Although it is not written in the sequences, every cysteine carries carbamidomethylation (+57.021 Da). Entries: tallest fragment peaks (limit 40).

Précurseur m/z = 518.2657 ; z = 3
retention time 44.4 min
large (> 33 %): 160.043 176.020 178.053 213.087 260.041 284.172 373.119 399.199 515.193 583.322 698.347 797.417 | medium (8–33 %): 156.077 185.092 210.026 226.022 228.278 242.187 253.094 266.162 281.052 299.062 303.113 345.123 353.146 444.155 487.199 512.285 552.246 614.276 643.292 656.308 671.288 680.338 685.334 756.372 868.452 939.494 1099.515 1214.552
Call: LKPDCAAVN(+0.98)AIDHK
Est. probability: 0.99
Modifications: deamidation on N9
Calculated monoisotopic mass: 1551.7715 Da
Error: +2.4 ppm
Cleavages seen: 11 of 13
Precursor neutral mass: 1551.775 Da
Residues the ladder does not order: L1-K2, H13-K14
Peak annotations: b2 = 242.19; y2-H2O = 266.16; y2 = 284.17; internal-CAA = 303.11; internal-PDC = 373.12; y3 = 399.20; internal-PDCA = 444.16; y4 = 512.29; internal-PDCAA = 515.19; y5 = 583.32; y12++ = 656.31; y6-H2O = 680.34; b6 = 685.33; y6 = 698.35; b7 = 756.37; y7 = 797.42; y8 = 868.45; y9 = 939.49; y10 = 1099.52; y11 = 1214.55

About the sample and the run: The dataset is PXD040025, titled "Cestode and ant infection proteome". The specimen is from Temnothorax nylanderi. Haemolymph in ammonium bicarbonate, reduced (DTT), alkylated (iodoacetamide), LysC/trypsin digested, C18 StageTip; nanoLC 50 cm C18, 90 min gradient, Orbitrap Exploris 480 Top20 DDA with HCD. The proteins underwent trypsin digestion. MS/MS fragmentation: HCD.